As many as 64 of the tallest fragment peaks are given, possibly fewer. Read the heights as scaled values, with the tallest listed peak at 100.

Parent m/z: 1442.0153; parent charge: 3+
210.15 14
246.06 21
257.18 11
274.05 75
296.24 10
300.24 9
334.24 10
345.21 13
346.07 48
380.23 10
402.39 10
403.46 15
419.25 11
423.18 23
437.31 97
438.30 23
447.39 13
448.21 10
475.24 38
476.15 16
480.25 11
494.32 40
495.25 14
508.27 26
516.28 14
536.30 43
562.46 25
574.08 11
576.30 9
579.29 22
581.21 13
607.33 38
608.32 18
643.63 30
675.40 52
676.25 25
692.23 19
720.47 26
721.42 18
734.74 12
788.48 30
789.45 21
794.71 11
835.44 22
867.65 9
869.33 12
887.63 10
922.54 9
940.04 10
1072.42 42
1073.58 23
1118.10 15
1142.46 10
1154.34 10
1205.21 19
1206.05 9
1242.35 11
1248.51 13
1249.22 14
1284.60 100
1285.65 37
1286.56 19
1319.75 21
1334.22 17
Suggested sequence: LC[Carbamidomethyl]YVALDFEQEM[Oxidation]ATAASSSSLEKSYELPDGQVITVGNER (confidence 0.90)
PTMs: carbamidomethylation on C2 and oxidation on M12; Molecular formula: C185H291N47O68S2; Calculated mass: 4323.0199 Da; Residues whose order the peaks leave open: L1-C2, F8-L27, P28-Q31, T34-V35, G36-R39
Peak labels:
b2	274.05
b3-H2O	419.25
b3	437.31
b3 13C	438.30
y4	475.24
y4 13C	476.15
a4 or y9++	508.27
b4	536.30
a5	579.29
b5	607.33
b5 13C	608.32
y6	675.40
y6 13C	676.25
b6	720.47
y7	788.48
b7	835.44
y8	887.63
y12	1284.60
y12 13C	1285.65

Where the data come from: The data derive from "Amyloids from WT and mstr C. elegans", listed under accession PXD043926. Source species: Caenorhabditis elegans. The sample: strain: N2; genotype: wild type; material: whole worms; time: young adult; extract: amyloid enrichment (water-recovered, NaCl-precipitated insoluble fraction). Proteolysis was carried out with trypsin. Measured on Orbitrap Fusion Lumos (HCD). MS2 resolution: low (0.5 m/z tolerance).